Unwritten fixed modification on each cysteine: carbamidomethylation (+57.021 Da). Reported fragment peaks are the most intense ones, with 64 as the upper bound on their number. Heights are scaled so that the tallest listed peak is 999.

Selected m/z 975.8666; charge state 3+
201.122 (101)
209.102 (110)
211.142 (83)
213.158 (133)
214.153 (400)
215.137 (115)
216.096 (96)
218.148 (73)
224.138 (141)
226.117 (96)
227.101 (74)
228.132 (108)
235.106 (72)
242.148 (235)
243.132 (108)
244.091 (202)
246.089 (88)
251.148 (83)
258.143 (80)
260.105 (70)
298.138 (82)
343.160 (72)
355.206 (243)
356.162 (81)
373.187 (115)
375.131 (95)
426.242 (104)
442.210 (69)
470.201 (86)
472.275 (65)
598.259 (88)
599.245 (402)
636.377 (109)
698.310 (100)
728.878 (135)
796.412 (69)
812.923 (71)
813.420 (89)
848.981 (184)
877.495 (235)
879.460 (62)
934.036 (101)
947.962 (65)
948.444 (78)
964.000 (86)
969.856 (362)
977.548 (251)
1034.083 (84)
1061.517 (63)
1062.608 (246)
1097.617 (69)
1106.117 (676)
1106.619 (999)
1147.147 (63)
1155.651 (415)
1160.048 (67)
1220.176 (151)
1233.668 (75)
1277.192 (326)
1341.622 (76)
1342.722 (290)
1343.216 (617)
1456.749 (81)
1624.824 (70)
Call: QLMNEVSGLSLGPPRLPVIQCPLAHAK
Probability: 99%
PTMs: only the fixed ones; Bond coverage: 17 of 26; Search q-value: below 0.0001; Residues whose order the peaks leave open: Q1-L2, P13-L16, P17-Q20, P22-L23, A26-K27
Peak assignments:
201.12	y2-17
209.10	AH internal
211.14	LP internal
213.16	VI internal
214.15	a2
216.10	NE-28 internal
218.15	y2
224.14	b2-18
242.15	b2
244.09	NE internal
246.09	MN internal
258.14	SGL internal
343.16	NEV internal
355.21	y3
356.16	b3-17
373.19	b3
375.13	MNE internal
426.24	y4
442.21	CPLA internal
470.20	b4-17
598.26	b5-18
599.25	b5-17
636.38	y6
698.31	b6-17
796.41	y7
848.98	y15^2+
877.50	y16^2+
934.04	y17^2+
969.86	parent-18^3+
977.55	y18^2+
1034.08	y19^2+
1062.61	y20^2+
1106.12	y21^2+
1106.62	y21^2+ iso1
1147.15	y22-17^2+
1155.65	y22^2+
1220.18	y23^2+
1233.67	y11
1277.19	y24^2+
1342.72	y25^2+
1343.22	y25^2+ iso1

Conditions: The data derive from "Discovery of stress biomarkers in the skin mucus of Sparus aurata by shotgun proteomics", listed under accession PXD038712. Derived from Sparus aurata. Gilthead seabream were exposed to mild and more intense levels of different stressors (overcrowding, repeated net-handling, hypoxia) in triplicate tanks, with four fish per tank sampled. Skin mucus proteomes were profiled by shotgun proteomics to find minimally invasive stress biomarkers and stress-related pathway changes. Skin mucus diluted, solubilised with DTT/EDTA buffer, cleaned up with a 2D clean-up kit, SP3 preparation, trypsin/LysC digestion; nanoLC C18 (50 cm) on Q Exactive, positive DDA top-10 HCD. Sample conditions: material: skin mucus; treatment: hypoxia. The proteins were cleaved with trypsin. The measurements were made on Q Exactive.